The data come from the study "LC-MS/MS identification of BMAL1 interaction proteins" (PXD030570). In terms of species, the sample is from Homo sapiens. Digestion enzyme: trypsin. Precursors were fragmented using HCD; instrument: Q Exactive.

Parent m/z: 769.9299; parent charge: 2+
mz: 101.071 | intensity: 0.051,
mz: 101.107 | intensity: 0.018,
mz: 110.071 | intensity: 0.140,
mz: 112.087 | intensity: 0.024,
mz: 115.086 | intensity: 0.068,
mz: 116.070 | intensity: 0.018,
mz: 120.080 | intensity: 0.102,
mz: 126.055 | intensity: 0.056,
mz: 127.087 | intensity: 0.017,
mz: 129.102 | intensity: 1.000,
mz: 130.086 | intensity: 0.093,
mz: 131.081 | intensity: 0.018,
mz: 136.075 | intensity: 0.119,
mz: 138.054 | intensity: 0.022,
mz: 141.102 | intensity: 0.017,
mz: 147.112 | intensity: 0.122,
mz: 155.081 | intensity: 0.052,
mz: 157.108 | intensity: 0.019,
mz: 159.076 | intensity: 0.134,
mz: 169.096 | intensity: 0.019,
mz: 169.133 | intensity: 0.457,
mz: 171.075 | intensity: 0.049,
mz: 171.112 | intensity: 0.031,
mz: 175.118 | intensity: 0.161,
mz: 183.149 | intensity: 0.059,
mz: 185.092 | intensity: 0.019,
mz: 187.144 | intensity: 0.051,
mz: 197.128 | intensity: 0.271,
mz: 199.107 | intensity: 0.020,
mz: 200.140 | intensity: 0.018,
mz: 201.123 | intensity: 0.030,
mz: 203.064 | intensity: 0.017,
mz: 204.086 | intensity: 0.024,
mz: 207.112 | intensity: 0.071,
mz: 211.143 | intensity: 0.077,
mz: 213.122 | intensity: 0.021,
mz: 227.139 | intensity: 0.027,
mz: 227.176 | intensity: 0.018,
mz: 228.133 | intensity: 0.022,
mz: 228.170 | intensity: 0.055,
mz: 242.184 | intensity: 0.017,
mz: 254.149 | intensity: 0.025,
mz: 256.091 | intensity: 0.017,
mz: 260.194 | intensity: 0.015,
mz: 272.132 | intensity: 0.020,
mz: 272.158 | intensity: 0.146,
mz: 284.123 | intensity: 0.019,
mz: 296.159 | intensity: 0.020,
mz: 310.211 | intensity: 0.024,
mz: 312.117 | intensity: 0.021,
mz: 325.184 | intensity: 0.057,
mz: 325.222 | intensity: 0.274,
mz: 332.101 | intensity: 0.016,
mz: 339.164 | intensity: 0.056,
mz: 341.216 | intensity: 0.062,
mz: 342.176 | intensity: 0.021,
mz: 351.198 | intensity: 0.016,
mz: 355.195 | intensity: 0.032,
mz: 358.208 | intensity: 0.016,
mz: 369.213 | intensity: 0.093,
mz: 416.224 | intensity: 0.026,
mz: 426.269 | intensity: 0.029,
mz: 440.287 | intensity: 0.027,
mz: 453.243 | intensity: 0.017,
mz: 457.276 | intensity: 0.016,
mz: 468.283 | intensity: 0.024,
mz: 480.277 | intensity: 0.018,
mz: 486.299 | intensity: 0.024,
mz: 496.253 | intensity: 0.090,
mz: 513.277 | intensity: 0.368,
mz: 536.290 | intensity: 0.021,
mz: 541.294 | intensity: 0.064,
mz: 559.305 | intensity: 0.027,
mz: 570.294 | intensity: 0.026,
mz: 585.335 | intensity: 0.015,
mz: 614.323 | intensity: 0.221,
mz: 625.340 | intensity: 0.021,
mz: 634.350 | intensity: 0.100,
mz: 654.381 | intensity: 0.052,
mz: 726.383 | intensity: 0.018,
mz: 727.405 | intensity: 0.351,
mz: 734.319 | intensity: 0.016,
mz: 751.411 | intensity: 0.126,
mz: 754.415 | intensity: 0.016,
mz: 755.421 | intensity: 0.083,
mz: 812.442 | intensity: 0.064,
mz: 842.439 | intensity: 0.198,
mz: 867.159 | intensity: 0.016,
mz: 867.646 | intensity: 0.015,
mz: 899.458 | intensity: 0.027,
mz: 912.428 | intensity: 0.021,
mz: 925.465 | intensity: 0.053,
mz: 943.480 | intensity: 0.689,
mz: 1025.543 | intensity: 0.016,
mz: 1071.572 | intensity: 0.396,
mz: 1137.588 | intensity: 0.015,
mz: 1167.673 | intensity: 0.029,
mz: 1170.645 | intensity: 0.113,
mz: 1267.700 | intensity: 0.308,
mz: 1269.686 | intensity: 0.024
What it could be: {"TGLPVKTDITPGPSR": 0.99}
PTMs: none
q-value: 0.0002
From protein: Basic helix-loop-helix ARNT-like protein 1 (BMAL1, O00327)
Stretches of unproven order: T1-G2, G12-S14
Peak assignments: 175.118 y1, 416.224 y4, 513.277 y5, 614.323 y6, 727.405 y7, 842.439 y8, 943.480 y9, 1071.572 y10, 536.290 y10 2+, 1170.645 y11, 1267.700 y12, 634.350 y12 2+, 159.076 b2, 272.158 b3, 369.213 b4, 468.283 b5, 812.442 b8, 157.108 y1-H2O, 342.176 y3-NH3, 496.253 y5-NH3, 925.465 y9-H2O, 625.340 y12-H2O 2+, 254.149 b3-H2O, 351.198 b4-H2O, 131.081 a2, 341.216 a4, 440.287 a5, 127.087 internal-PG-CO, 155.081 internal-PG, 169.133 internal-PV-CO, 171.112 internal-GL, 183.149 internal-LP-CO, 185.092 internal-PS, 197.128 internal-PV, 199.107 internal-TP, 211.143 internal-LP, 228.170 internal-VK, 310.211 internal-LPV, 325.222 internal-PVK, 339.164 internal-PGPS, 426.269 internal-PVKT, 541.294 internal-PVKTD, 654.381 internal-PVKTDI, 101.107 Imm-K, 112.087 Imm-R-NH3